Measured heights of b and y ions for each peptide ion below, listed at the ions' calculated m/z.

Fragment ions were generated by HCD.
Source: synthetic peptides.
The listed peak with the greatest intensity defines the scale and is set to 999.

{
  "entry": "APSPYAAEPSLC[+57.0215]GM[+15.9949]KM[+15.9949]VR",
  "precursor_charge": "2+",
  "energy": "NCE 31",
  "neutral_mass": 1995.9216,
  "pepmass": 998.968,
  "mz": [169.0972, 175.1190, 256.1292, 353.1819, 516.2453, 587.2824, 605.7907, 658.3195, 670.3120, 705.8306, 741.3491, 787.3621, 871.4072, 913.4052, 914.9232, 963.4495, 1026.4893, 1113.5214, 1210.5741, 1339.6167, 1410.6538],
  "y": [131, 118, 145, 39, 250, 342, 131, 237, 53, 53, 105, 539, 723, 131, 158, 105, 39, 39, 999, 289, 210],
  "ion": ["b2", "y1", "b3", "b4", "b5", "b6", "y10^2", "b7", "y11^2", "y12^2", "y13^2", "b8", "y15^2", "y7", "y16^2", "y17^2", "y8", "y9", "y10", "y11", "y12"]
}

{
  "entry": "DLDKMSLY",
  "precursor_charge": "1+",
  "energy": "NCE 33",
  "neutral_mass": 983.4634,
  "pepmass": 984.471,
  "mz": [229.1183, 295.1652, 344.1452, 472.2402, 603.2807, 641.3327, 690.3127, 756.3597, 803.3968, 869.4437],
  "y": [310, 50, 320, 300, 999, 170, 559, 110, 250, 20],
  "ion": ["b2", "y2", "b3", "b4", "b5", "y5", "b6", "y6", "b7", "y7"]
}

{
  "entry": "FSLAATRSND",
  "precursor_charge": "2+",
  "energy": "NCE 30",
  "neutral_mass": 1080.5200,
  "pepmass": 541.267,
  "mz": [134.0448, 235.1077, 348.1918, 419.2289, 424.2170, 491.2209, 592.2686, 663.3057, 734.3428, 847.4268, 934.4589],
  "y": [170, 340, 100, 60, 100, 60, 300, 749, 999, 490, 270],
  "ion": ["y1", "b2", "b3", "b4", "y8^2", "y4", "y5", "y6", "y7", "y8", "y9"]
}